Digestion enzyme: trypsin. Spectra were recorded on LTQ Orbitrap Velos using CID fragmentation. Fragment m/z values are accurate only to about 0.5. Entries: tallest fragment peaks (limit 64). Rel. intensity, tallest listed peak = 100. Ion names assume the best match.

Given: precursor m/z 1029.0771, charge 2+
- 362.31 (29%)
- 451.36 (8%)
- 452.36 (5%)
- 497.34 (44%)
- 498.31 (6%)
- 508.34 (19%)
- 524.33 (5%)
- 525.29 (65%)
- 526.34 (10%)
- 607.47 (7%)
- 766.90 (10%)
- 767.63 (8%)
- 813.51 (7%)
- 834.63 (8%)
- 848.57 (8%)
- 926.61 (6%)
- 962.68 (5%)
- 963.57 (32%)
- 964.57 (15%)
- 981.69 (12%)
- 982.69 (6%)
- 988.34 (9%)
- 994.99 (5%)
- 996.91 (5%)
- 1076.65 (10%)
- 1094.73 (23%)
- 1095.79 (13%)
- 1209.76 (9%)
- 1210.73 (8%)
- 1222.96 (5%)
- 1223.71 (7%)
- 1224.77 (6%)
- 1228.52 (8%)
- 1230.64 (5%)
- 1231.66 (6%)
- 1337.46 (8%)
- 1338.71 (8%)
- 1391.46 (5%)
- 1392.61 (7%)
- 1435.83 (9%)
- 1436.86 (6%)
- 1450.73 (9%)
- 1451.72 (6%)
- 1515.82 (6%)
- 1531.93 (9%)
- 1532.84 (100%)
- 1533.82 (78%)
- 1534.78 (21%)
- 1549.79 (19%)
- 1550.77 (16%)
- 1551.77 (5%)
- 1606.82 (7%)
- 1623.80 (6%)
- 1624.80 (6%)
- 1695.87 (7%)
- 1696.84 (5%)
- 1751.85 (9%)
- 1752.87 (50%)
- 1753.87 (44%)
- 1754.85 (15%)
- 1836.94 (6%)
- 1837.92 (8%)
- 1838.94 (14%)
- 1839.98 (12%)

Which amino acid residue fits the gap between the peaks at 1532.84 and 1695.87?
The interval measures 163.03 and matches tyrosine (Y), residue mass 163.06.

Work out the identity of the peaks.
y_1+ = 451.36; y_2+ = 508.34; y_3+ = 607.47; y_5+ = 834.63; y_6+ = 981.69; y_7+ = 1094.73; y_8+ = 1209.76; y_9+ = 1338.71; y_10+ = 1435.83; y_11+ = 1532.84; y_11++ = 766.90; y_12+ = 1695.87; b_1+ = 362.31; b_2+ = 525.29; b_5+ = 848.57; b_6+ = 963.57; b_7+ = 1076.65; b_8+ = 1223.71; b_10+ = 1450.73; b_11+ = 1549.79; b_12+ = 1606.82; y_11-NH3+ = 1515.82; b_11-H2O+ = 1531.93; a_2+ = 497.34; b_2+ isotope = 526.34; y_6+ isotope = 982.69; y_7+ isotope = 1095.79; y_8+ isotope = 1210.73; b_8+ isotope = 1224.77; y_10+ isotope = 1436.86; b_10+ isotope = 1451.72; y_11+ isotope = 1533.82; b_11+ isotope = 1550.77; y_12+ isotope = 1696.84

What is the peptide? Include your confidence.
* (itraq8)-GYPPEDIFNLVGK(itraq8) (99%)

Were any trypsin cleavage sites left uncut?
Missed sites: 0.

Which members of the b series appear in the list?
b1, b2, b5, b6, b7, b8, b10, b11 and b12.